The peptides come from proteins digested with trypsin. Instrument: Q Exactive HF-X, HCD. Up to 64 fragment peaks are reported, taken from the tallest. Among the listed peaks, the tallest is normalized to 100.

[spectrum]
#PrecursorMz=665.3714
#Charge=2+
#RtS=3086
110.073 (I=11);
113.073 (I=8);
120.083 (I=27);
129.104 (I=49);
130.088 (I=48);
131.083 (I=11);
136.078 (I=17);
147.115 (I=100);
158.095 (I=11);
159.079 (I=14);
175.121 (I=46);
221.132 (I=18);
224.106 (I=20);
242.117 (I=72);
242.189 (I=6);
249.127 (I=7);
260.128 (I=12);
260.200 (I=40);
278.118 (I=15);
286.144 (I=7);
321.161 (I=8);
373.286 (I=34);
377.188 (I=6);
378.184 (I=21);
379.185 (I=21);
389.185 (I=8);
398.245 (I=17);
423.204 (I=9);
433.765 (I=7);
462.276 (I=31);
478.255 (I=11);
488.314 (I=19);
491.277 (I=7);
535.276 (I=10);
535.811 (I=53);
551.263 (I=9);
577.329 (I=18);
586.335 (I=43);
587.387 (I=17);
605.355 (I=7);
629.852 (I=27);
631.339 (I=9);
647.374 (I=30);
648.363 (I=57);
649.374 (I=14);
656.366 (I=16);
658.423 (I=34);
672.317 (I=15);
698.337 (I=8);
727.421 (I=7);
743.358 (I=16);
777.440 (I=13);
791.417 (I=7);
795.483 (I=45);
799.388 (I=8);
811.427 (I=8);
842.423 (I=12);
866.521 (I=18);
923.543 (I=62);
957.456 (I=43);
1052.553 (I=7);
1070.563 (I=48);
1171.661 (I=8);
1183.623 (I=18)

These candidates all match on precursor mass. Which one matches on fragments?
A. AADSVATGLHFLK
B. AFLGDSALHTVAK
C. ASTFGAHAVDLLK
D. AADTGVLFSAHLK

ASTFGAHAVDLLK, labeled C.

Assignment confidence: 0.99
Matched peaks: 147.12 y1+, 242.12 b3-H2O+, 923.54 y9+, 535.81 y10++, 129.10 y1-H2O+, 130.09 y1-NH3+, 795.48 y7+, 586.34 y11++, 957.46 b10+, 260.20 y2+, 658.42 y6+, 373.29 y3+, 462.28 y9++, 120.08 F immonium, 629.85 y12++, 488.31 y4+, 577.33 y11-H2O++, 866.52 y8+, 221.13 int. TF-CO, 1183.62 b12+, 398.25 y7++, 587.39 y5+, 656.37 prec-H2O++, 743.36 b8+, 672.32 b7+, 159.08 b2+, 260.13 b3+, 842.42 b9+, 110.07 H immonium, 131.08 a2+, 423.20 int. HAVD, 1171.66 y11+, 389.19 b4-H2O+, 249.13 int. TF, 433.77 y8++, 286.14 int. AVD, 242.19 y2-H2O+, 377.19 int. TFGA